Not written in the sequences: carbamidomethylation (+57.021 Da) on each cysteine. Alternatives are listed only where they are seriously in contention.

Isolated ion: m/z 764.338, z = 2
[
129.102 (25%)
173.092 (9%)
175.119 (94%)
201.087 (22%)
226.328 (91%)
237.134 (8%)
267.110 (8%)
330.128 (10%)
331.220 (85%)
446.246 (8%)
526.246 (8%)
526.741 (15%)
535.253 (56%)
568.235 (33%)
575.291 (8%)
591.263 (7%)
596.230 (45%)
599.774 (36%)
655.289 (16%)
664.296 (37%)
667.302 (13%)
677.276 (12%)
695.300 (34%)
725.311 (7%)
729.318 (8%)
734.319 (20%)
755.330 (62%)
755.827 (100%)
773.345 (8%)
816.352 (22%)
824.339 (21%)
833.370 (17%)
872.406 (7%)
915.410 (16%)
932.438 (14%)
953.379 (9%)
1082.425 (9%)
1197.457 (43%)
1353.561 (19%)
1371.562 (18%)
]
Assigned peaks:
- a2, 173.092
- y1, 175.119
- b2, 201.087
- int HV, 237.134
- int EH, 267.110
- b3, 330.128
- y2, 331.220
- y3, 446.246
- y8-H2O^2, 526.246
- y8-NH3^2, 526.741
- y8^2, 535.253
- a5, 568.235
- y4, 575.291
- y9-NH3^2, 591.263
- b5, 596.230
- y9^2, 599.774
- y10-H2O^2, 655.289
- y10^2, 664.296
- a6, 667.302
- b11^2, 677.276
- b6, 695.300
- precursor-H2O^2, 755.330
- precursor-NH3^2, 755.827
- y6-NH3, 816.352
- b7, 824.339
- y6, 833.370
- y7-NH3, 915.410
- y7, 932.438
- b8, 953.379
- b9, 1082.425
- b10, 1197.457
- b11, 1353.561
First choice: AEEEHVEEEDRR (very high, 99%)
PTMs: none | Theoretical neutral mass: 1526.6597 Da | Bond coverage: 10 of 11 | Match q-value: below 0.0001 | Precursor neutral mass: 1526.661 Da | Order taken from the database: A1-E2

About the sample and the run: Organism of origin: Rattus norvegicus. Sample conditions: strain: Brown Norway; material: visual cortex. Digest: trypsin. Mass spectrometer: Orbitrap Exploris 480.